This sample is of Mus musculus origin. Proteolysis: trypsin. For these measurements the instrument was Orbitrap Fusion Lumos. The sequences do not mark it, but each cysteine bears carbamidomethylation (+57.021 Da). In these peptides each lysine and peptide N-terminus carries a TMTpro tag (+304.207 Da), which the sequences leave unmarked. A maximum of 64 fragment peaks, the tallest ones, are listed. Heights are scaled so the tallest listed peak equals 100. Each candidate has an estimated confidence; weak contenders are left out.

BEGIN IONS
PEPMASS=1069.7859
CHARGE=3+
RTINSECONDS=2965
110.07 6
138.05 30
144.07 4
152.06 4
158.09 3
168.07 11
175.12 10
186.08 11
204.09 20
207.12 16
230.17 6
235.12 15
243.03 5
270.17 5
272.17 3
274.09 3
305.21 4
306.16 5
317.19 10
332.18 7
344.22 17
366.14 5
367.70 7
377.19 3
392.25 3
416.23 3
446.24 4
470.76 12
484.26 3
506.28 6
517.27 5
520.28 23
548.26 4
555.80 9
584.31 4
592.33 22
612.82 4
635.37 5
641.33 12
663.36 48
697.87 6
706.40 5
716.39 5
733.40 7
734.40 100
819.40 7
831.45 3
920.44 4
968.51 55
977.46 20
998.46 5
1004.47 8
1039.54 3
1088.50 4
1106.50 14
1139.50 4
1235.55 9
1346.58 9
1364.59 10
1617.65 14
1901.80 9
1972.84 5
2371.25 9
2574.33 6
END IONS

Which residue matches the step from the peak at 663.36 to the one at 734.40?
gap=71.04; residue=alanine (A); residue mass=71.04

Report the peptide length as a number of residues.
Number of residues: 29.

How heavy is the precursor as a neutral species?
With 1.00728 as the proton mass, (m/z − 1.00728) × 3 = 3206.336 Da.

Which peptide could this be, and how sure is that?
SEAAAPHAAGGGLS(ph)S(ph)DEEEGTSSQAEAAR
Match confidence: very high

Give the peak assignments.
- imm H, 110.07
- y1-NH3, 158.09
- y1, 175.12
- internal PH-CO, 207.12
- internal PH, 235.12
- cleaved tag, 305.21
- internal APH, 306.16
- y3, 317.19
- internal AAPH, 377.19
- b1, 392.25
- y4, 446.24
- y5, 517.27
- b8^2+, 520.28
- b9^2+, 555.80
- b10^2+, 584.31
- b3, 592.33
- b11^2+, 612.82
- a4, 635.37
- b12^2+, 641.33
- b4, 663.36
- b13^2+, 697.87
- a5, 706.40
- b5-H2O, 716.39
- b5, 734.40
- y8, 819.40
- b6, 831.45
- y9, 920.44
- b7, 968.51
- y10, 977.46
- b8, 1039.54
- y11-H2O, 1088.50
- y11, 1106.50
- y12, 1235.55
- y13-H2O, 1346.58
- y13, 1364.59

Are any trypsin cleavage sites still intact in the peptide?
No site was missed.